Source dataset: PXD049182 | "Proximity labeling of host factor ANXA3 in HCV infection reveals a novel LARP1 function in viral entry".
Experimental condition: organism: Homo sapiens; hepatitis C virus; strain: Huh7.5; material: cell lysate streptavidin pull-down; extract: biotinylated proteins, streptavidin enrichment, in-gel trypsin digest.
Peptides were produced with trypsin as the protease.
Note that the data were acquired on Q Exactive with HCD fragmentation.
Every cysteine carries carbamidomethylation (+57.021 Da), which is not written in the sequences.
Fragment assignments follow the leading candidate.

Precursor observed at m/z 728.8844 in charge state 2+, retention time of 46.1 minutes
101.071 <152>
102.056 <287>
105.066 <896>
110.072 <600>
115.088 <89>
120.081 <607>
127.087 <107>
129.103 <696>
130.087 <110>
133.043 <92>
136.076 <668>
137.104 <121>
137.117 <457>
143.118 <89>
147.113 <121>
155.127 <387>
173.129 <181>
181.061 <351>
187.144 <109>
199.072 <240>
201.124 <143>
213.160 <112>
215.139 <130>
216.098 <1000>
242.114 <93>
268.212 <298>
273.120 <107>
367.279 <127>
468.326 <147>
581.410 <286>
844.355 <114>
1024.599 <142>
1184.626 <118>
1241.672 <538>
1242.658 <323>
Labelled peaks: 155.127 [y1 +K(+8.01)], 268.212 [y2 +L], 367.279 [y3 +V], 468.326 [y4 +T], 581.410 [y5 +L], 1024.599 [y9], 1184.626 [y10 +C], 1241.672 [y11 +G], 216.098 [b2 +SQ], 273.120 [b3 +G], 137.117 [y1-H2O], 199.072 [b2-NH3], 101.071 [imm. Q], 102.056 [imm. E], 133.043 [imm. C(cam)]
Top hit: SQGCSEQVLTVLK(+8.01) (99%)
PTMs: a heavy SILAC label on K13
Monoisotopic mass: 1455.7483 Da
Precursor error: +4.1 ppm
Intensity explained: 44%
Backbone bonds with an ion: 8 of 12
Observed mass: 1455.754 Da
Order not fixed by the main ion series: S1-Q2, S5-V8